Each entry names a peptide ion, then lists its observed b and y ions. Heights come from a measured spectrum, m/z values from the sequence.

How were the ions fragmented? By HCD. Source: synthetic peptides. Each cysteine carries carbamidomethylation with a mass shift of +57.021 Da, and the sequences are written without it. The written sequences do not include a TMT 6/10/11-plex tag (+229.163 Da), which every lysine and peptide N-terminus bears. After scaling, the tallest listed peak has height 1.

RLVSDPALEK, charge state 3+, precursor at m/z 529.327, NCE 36
• 193.639 → 0.01 "b1^2"
• 343.232 → 0.02 "b4^2"
• 376.276 → 0.10 "y1"
• 393.750 → 0.02 "y5^2"
• 400.745 → 1.00 "b5^2"
• 449.271 → 0.05 "b6^2"
• 484.790 → 0.07 "b7^2"
• 505.318 → 0.12 "y2"
• 541.332 → 0.02 "b8^2"
• 618.402 → 0.09 "y3"
• 689.440 → 0.04 "y4"
• 786.492 → 0.25 "y5"
• 800.483 → 0.06 "b5"
• 968.573 → 0.02 "b7"

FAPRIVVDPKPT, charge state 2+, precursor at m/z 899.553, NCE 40
• 217.118 → 0.04 "y2"
• 377.239 → 0.20 "b1"
• 448.276 → 0.28 "b2"
• 564.342 → 0.18 "b8^2"
• 574.376 → 0.04 "y3"
• 627.393 → 0.01 "y9^2"
• 671.429 → 0.36 "y4"
• 701.430 → 0.07 "b4"
• 791.498 → 0.05 "b10^2"
• 814.514 → 0.01 "b5"
• 913.582 → 0.03 "b6"
• 1012.651 → 0.03 "b7"
• 1127.677 → 1.00 "b8"

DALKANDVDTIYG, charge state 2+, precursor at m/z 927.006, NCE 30
• 239.103 → 0.06 "y2"
• 345.197 → 0.07 "b1"
• 352.187 → 0.01 "y3"
• 416.234 → 0.03 "b2"
• 529.318 → 0.03 "b3"
• 536.332 → 0.04 "b6^2"
• 593.845 → 0.52 "b7^2"
• 643.379 → 0.14 "b8^2"
• 700.893 → 0.95 "b9^2"
• 751.417 → 1.00 "b10^2"
• 807.959 → 0.71 "b11^2"
• 886.576 → 0.03 "b4"
• 889.490 → 0.29 "b12^2"
• 957.613 → 0.01 "b5"
• 1186.683 → 0.03 "b7"
• 1285.752 → 0.01 "b8"
• 1324.695 → 0.01 "y10"
• 1400.779 → 0.02 "b9"
• 1501.826 → 0.02 "b10"
• 1508.816 → 0.01 "y12"

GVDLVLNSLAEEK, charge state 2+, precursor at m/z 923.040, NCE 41
• 287.192 → 0.15 "b1"
• 376.276 → 0.23 "y1"
• 386.260 → 0.11 "b2"
• 501.287 → 1.00 "b3"
• 505.318 → 0.18 "y2"
• 614.371 → 0.48 "b4"
• 616.358 → 0.03 "y9^2"
• 634.361 → 0.12 "y3"
• 705.398 → 0.14 "y4"
• 713.440 → 0.38 "b5"
• 818.482 → 0.06 "y5"
• 826.524 → 0.15 "b6"
• 905.514 → 0.08 "y6"
• 940.567 → 0.10 "b7"
• 1019.557 → 0.08 "y7"
• 1027.599 → 0.08 "b8"
• 1132.641 → 0.09 "y8"
• 1140.683 → 0.03 "b9"
• 1211.720 → 0.03 "b10"
• 1231.710 → 0.03 "y9"
• 1340.762 → 0.02 "b11"
• 1344.794 → 0.03 "y10"
• 1469.805 → 0.01 "b12"

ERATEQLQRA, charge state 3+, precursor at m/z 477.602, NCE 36
• 246.156 → 0.12 "y2"
• 258.161 → 0.23 "b2^2"
• 344.203 → 0.05 "b4^2"
• 359.213 → 0.12 "b1"
• 374.215 → 0.26 "y3"
• 408.724 → 0.34 "b5^2"
• 472.754 → 1.00 "b6^2"
• 487.299 → 0.44 "y4"
• 529.296 → 0.48 "b7^2"
• 536.797 → 0.09 "y9^2"
• 593.325 → 0.47 "b8^2"
• 615.357 → 0.55 "y5"
• 671.375 → 0.08 "b9^2"
• 744.400 → 0.25 "y6"
• 816.441 → 0.05 "b5"
• 845.448 → 0.22 "y7"
• 916.485 → 0.23 "y8"
• 944.500 → 0.12 "b6"
• 1057.584 → 0.06 "b7"

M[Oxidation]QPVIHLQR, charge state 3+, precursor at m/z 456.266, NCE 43
• 175.119 → 0.52 "y1"
• 277.164 → 0.41 "y4^2"
• 303.178 → 0.27 "y2"
• 333.706 → 0.04 "y5^2"
• 377.206 → 0.53 "b1"
• 416.262 → 0.69 "y3"
• 505.264 → 1.00 "b2"
• 553.320 → 0.79 "y4"
• 602.317 → 0.03 "b3"
• 666.405 → 0.48 "y5"
• 701.385 → 0.08 "b4"
• 765.473 → 0.06 "y6"
• 814.469 → 0.02 "b5"
• 862.526 → 0.06 "y7"

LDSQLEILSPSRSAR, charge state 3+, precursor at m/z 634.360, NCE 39
• 175.119 → 0.54 "y1"
• 245.148 → 0.02 "y4^2"
• 246.156 → 0.05 "y2"
• 333.188 → 0.11 "y3"
• 343.254 → 0.17 "b1"
• 380.707 → 0.16 "y7^2"
• 437.249 → 0.11 "y8^2"
• 458.281 → 0.37 "b2"
• 489.289 → 0.01 "y4"
• 493.791 → 0.54 "y9^2"
• 545.313 → 0.16 "b3"
• 558.312 → 0.07 "y10^2"
• 576.321 → 0.02 "y5"
• 614.853 → 0.06 "y11^2"
• 673.372 → 1.00 "b4"
• 678.883 → 0.03 "y12^2"
• 722.399 → 0.45 "y13^2"
• 760.406 → 0.16 "y7"
• 779.913 → 0.13 "y14^2"
• 784.946 → 0.03 "b12^2"
• 786.456 → 0.34 "b5"
• 828.462 → 0.05 "b13^2"
• 863.980 → 0.12 "b14^2"
• 873.490 → 0.44 "y8"
• 915.498 → 0.60 "b6"
• 986.574 → 0.04 "y9"
• 1028.583 → 0.14 "b7"
• 1115.617 → 0.02 "y10"
• 1141.667 → 0.02 "b8"
• 1228.701 → 0.02 "y11"

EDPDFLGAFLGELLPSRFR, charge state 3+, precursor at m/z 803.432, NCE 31
• 175.119 → 0.11 "y1"
• 322.187 → 0.04 "y2"
• 331.690 → 0.09 "y5^2"
• 359.213 → 0.09 "b1"
• 388.232 → 0.04 "y6^2"
• 444.774 → 0.17 "y7^2"
• 474.240 → 0.83 "b2"
• 594.348 → 0.04 "y10^2"
• 662.373 → 0.17 "y5"
• 686.319 → 0.26 "b4"
• 731.912 → 0.04 "y13^2"
• 775.457 → 0.07 "y6"
• 788.454 → 0.04 "y14^2"
• 833.388 → 0.15 "b5"
• 861.988 → 0.37 "y15^2"
• 888.541 → 0.04 "y7"
• 946.472 → 0.09 "b6"
• 968.028 → 1.00 "y17^2"
• 1003.493 → 0.09 "b7"
• 1017.584 → 0.04 "y8"
• 1025.542 → 0.07 "y18^2"
• 1044.054 → 0.04 "b17^2"
• 1074.531 → 0.26 "b8"
• 1117.588 → 0.09 "b18^2"
• 1187.690 → 0.04 "y10"
• 1221.599 → 0.11 "b9"
• 1520.747 → 0.04 "b12"

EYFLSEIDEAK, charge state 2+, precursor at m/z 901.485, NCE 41
• 359.213 → 1.00 "b1"
• 376.276 → 0.38 "y1"
• 447.313 → 0.31 "y2"
• 522.276 → 0.80 "b2"
• 576.355 → 0.33 "y3"
• 669.345 → 0.69 "b3"
• 691.382 → 0.17 "y4"
• 782.429 → 0.30 "b4"
• 804.466 → 0.12 "y5"
• 869.461 → 0.19 "b5"
• 933.509 → 0.04 "y6"
• 998.503 → 0.18 "b6"
• 1020.541 → 0.12 "y7"
• 1111.587 → 0.03 "b7"
• 1133.625 → 0.05 "y8"
• 1226.614 → 0.12 "b8"
• 1280.694 → 0.02 "y9"
• 1355.657 → 0.03 "b9"
• 1443.757 → 0.02 "y10"

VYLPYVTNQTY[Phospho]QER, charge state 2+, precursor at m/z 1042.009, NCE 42
• 175.119 → 0.23 "y1"
• 304.162 → 0.03 "y2"
• 329.239 → 1.00 "b1"
• 432.220 → 0.04 "y3"
• 492.302 → 0.86 "b2"
• 605.386 → 0.34 "b3"
• 675.250 → 0.03 "y4"
• 702.439 → 0.02 "b4"
• 776.297 → 0.03 "y5"
• 865.502 → 0.08 "b5"
• 964.570 → 0.03 "b6"
• 1018.399 → 0.03 "y7"
• 1119.447 → 0.04 "y8"
• 1218.515 → 0.03 "y9"
• 1478.631 → 0.07 "y11"